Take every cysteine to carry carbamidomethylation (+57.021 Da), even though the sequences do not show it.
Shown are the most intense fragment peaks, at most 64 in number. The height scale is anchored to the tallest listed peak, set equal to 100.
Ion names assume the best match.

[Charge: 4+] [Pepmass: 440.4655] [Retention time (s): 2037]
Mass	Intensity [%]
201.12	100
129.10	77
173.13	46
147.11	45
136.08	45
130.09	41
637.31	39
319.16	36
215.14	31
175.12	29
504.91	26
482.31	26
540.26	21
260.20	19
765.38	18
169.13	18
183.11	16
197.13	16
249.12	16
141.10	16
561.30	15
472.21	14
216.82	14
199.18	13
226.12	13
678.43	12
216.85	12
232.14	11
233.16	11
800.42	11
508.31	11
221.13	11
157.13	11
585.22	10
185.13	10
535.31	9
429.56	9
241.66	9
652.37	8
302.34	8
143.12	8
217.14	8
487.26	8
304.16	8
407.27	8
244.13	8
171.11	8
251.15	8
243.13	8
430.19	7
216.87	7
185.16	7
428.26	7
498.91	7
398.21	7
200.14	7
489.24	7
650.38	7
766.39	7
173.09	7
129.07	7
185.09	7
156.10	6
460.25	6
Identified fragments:
y1 147.11
y2 260.20
y3 407.27
y4 508.31
y6 800.42
y10 3+ 429.56
y1-H2O 129.10
y1-NH3 130.09
a2 201.12
immonium Y 136.08
Candidate peptides:
* DLEDDKDKYETFLK (0.90)
Precursor mass error: -1.7 ppm | Intensity explained: 34% | Bond coverage: 6 of 13 | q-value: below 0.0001 | Measured neutral mass: 1757.833 Da | Residues whose order the peaks leave open: D1-D4, D5-K8, Y9-E10

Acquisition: Sample organism: Giardia duodenalis assemblage B. Trophozoite pellets lysed in 8 M urea, reduced, alkylated, acetone precipitated, trypsin digested; 500 ng injected in triplicate on EASY-nLC 1000 C18 60 min gradient, Q Exactive HF, top-15 data-dependent acquisition. For digestion, trypsin was used. Data were collected with HCD fragmentation on Q Exactive HF.